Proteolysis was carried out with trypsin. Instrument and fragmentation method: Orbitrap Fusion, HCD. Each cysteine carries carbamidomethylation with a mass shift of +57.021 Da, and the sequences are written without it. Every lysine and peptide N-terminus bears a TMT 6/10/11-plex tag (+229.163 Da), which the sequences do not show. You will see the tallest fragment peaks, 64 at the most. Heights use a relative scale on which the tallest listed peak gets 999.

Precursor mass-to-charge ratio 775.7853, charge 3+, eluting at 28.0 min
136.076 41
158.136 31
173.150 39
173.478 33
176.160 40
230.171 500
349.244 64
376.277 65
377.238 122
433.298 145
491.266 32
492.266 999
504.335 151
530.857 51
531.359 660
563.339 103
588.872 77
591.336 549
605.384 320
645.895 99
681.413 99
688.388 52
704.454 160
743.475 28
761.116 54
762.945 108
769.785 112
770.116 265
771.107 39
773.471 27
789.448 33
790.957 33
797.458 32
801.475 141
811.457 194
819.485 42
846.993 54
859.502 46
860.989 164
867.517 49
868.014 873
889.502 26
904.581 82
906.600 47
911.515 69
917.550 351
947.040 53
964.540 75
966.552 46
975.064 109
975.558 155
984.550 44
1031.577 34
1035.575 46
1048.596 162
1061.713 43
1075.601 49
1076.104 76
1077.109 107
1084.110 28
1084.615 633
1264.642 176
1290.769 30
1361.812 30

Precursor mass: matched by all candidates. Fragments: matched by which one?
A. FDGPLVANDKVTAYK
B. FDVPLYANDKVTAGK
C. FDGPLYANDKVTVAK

B, that is, FDVPLYANDKVTAGK. The b and y ion matches total 6 for A, 28 for B and 6 for C.

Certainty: almost certain
What each peak is:
y1	376.277
y2	433.298
y3	504.335
y4	605.384
y5	704.454
y6	1061.713
y6^2+	531.359
y7^2+	588.872
y8^2+	645.895
y9	1361.812
y9^2+	681.413
y10^2+	762.945
y11^2+	819.485
y12^2+	868.014
y13^2+	917.550
y14^2+	975.064
b1	377.238
b2	492.266
b3	591.336
b4	688.388
b5	801.475
b6	964.540
b7	1035.575
b9	1264.642
b10^2+	811.457
b11^2+	860.989
b12^2+	911.515
b13^2+	947.040
y12-17^2+	859.502
a1	349.244
a3	563.339
prec-18^3+	769.785
prec-17^3+	770.116
imm. Y	136.076
intact tag	230.171
y14^2+ iso1	975.558